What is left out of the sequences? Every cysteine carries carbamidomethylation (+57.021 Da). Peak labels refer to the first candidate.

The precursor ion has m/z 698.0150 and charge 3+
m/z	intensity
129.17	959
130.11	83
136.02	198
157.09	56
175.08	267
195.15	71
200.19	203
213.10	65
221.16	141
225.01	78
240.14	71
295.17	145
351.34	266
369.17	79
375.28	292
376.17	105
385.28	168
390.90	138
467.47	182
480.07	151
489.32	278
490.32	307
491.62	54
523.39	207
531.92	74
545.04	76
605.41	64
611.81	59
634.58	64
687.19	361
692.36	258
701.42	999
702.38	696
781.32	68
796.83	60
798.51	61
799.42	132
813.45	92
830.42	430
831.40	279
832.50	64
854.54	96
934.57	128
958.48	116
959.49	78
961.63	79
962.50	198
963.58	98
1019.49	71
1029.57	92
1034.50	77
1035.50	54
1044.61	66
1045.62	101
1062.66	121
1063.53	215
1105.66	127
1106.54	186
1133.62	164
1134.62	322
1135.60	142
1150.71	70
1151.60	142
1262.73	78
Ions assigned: 175.08 [y1 +R]; 375.28 [y3 +SI]; 489.32 [y4 +N]; 701.42 [y6 +PD]; 351.34 [y6^2]; 830.42 [y7 +E]; 958.48 [y8 +K]; 480.07 [y8^2]; 1029.57 [y9 +A]; 854.54 [y15^2]; 385.28 [b3 +VER]; 799.42 [b7]; 962.50 [b8 +Y]; 1063.53 [b9 +T]; 1134.62 [b10 +A]; 1262.73 [b11 +K]; 157.09 [y1-18]; 813.45 [y7-17]; 796.83 [y14-18^2]; 523.39 [b9-18^2]; 692.36 [p-18^3]; 136.02 [imm Y]; 376.17 [y3+i]; 831.40 [y7+i]; 963.58 [b8+i]; 1135.60 [b10+i]
Potential peptides:
1. VERPQ[+0.9840]TSYTAKEPDNSIR, probability 85%
2. VERPQTSYTAKEPDN[+0.9840]SIR, probability 5%
Precursor mass error: -0.0 ppm; Explained intensity: 50%; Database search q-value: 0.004; Source protein: Putative thiosulfate sulfurtransferase (MSMEG_5789, A0R4C9); Location: 128-145; Taxon: Mycolicibacterium smegmatis; Observed mass: 2091.023 Da

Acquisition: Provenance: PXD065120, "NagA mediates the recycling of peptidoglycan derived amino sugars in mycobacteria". The biological source of the sample is Mycolicibacterium smegmatis. Conditions of this sample: material: whole cells; medium: Middlebrook 7H9; time: mid-exponential phase (OD600 0.8); genotype: wild type. The protease here was trypsin. The mass spectrometer used for acquisition was Orbitrap Fusion. Fragment m/z values are accurate only to about 0.5.